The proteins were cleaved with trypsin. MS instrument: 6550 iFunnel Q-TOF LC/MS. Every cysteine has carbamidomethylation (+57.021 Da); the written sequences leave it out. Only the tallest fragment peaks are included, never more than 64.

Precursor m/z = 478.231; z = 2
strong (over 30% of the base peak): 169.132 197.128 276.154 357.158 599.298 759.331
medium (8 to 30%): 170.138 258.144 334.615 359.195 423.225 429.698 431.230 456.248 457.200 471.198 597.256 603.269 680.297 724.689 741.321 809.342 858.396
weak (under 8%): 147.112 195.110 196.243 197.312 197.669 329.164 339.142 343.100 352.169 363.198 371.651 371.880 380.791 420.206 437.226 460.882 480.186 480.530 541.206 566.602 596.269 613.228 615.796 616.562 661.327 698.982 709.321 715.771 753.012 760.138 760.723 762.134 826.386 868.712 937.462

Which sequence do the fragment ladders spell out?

A precursor at m/z 478.231 with charge 2+ means a neutral mass of 954.447 Da.

y series, read from the C-terminus, beginning at water plus a proton (19.018):
y1 147.112: +128.094 = K
y2 276.154: +129.042 = E
y? 599.298: +323.144 = a gap consistent with H + W
y? 759.331: +160.033 = C(+57.02)
y? 858.396: +99.065 = V
From the last y ion to the whole peptide (MH+): 97.06 = P

Take a proton (1.007) as the start and read the b series from the N-terminus:
b2 197.128: +196.121 = a gap consistent with P + V
b3 357.158: +160.030 = C(+57.02)
b? 680.297: +323.139 = a gap consistent with H + W
b? 809.342: +129.045 = E
Gap from the last b ion to MH+ - H2O: 128.10 = K

Reading, N- to C-terminus: PVC(323.139 Da)EK (unresolved stretches are given as masses).

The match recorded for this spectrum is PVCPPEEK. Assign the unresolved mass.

The gap of 323.139 is PPE, calculated 323.148.
The peptide's calculated mass is 954.448 Da.

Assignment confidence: strong
Peak assignments: 147.11 = y1 | 276.15 = y2 | 599.30 = y5 | 759.33 = y6 | 858.40 = y7 | 429.70 = y7 2+ | 197.13 = b2 | 357.16 = b3 | 680.30 = b6 | 809.34 = b7 | 258.14 = y2-H2O | 741.32 = y6-H2O | 371.65 = y6-NH3 2+ | 339.14 = b3-H2O | 169.13 = a2 | 329.16 = a3 | 195.11 = internal-PP